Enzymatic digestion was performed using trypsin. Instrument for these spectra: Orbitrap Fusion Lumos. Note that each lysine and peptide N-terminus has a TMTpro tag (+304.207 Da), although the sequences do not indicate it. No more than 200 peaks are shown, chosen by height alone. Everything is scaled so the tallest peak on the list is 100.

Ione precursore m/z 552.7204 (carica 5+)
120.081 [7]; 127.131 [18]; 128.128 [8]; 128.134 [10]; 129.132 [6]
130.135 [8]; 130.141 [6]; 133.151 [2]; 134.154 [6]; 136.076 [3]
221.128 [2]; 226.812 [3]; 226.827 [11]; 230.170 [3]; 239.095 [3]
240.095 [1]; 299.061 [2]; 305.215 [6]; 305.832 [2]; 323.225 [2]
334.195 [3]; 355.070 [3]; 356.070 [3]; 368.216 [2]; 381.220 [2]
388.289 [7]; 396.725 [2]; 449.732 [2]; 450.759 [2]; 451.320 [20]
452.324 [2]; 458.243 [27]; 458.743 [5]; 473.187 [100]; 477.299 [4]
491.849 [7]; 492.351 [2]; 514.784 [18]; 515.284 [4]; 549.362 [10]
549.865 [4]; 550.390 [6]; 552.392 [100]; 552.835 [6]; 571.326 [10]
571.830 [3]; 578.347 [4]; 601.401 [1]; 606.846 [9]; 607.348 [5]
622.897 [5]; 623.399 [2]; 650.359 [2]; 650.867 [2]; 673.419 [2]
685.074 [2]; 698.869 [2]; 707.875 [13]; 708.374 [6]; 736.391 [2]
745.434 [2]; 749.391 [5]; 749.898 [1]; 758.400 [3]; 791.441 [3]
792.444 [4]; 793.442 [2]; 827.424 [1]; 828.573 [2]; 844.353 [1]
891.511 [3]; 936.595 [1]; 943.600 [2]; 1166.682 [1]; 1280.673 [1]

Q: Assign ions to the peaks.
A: y1 at 451.320; y2 at 550.390; y3 2+ at 491.849; y4 2+ at 549.362; y5 2+ at 622.897; y6 2+ at 673.419; b5 2+ at 458.243; b5 3+ at 305.832; b6 2+ at 514.784; b7 2+ at 571.326; b7 3+ at 381.220; b8 2+ at 606.846; b9 2+ at 650.359; b10 2+ at 707.875; b11 2+ at 758.400; b5-NH3 2+ at 449.732; b10-H2O 2+ at 698.869; b11-H2O 2+ at 749.391; imm. F at 120.081; intact tag at 305.215; tag reporter at 127.131; tag reporter at 128.128; tag reporter at 128.134; tag reporter at 129.132; tag reporter at 130.135; tag reporter at 130.141; tag reporter at 133.151; tag reporter at 134.154; y1 13C at 452.324; b5 2+ 13C at 458.743; y3 2+ 13C at 492.351; b6 2+ 13C at 515.284; y4 2+ 13C at 549.865; b7 2+ 13C at 571.830; b8 2+ 13C at 607.348; y5 2+ 13C at 623.399; b9 2+ 13C at 650.867; b10 2+ 13C at 708.374; b11-H2O 2+ 13C at 749.898

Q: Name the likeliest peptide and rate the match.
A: RAMHDIIASDTFDKVK (0.99)